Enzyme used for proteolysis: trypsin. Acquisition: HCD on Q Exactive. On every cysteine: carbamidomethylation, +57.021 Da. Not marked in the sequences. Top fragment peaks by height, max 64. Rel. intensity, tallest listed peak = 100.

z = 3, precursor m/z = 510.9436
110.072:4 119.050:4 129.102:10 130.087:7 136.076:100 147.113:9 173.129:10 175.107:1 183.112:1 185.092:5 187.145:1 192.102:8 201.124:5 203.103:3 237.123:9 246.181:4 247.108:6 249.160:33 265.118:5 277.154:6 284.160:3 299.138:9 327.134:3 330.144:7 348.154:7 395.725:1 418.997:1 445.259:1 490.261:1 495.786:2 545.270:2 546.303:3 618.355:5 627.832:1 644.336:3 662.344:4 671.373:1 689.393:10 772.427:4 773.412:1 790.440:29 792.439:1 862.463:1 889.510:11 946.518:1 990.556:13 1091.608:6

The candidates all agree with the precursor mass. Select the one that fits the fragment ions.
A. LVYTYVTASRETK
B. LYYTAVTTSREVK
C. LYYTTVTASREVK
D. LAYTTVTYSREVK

Choose C, LYYTTVTASREVK.

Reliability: 99%
Fragment ions: y1-H2O = 129.102; y1-NH3 = 130.087; immonium Y = 136.076; y1 = 147.113; internal-TV-CO = 173.129; internal-TT-CO = 175.107; internal-TV-H2O = 183.112; internal-TT-H2O = 185.092; internal-TV = 201.124; internal-TT = 203.103; internal-YT-CO = 237.123; y2 = 246.181; internal-YT-H2O = 247.108; a2 = 249.160; internal-YT = 265.118; b2 = 277.154; internal-YY-CO = 299.138; internal-YY = 327.134; y7^2 = 395.725; y8^2 = 445.259; y9^2 = 495.786; y10^2 = 546.303; y5 = 618.355; y11^2 = 627.832; y6-H2O = 671.373; y6 = 689.393; y7-H2O = 772.427; y7-NH3 = 773.412; y7 = 790.440; y8 = 889.510; y9 = 990.556; y10 = 1091.608